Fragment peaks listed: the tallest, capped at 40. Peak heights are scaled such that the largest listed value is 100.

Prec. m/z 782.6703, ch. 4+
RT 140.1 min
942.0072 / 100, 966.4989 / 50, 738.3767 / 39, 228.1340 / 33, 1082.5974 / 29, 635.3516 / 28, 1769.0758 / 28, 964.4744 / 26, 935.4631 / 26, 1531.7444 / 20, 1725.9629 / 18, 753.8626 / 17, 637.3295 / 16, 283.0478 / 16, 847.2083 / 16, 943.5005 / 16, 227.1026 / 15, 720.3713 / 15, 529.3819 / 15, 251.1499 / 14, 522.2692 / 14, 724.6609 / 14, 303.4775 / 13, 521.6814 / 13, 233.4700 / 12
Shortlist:
* HILSDATPEPALPLGVLTSENRDVWAGLR: 60%
Neutral mass: 3126.652 Da
Identified fragments:
| m/z | ion |
|---|---|
| 227.1026 | int PE |
| 251.1499 | b2 |
| 637.3295 | b6 |
| 720.3713 | b7-H2O |
| 738.3767 | b7 |
| 942.0072 | y17++ |
| 964.4744 | b9 |
| 1082.5974 | y20++ |

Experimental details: The origin of the sample is Sparus aurata. Sample conditions: material: liver; trial: overcrowding; time: 54 days. Enzyme: trypsin. MS used: Q Exactive.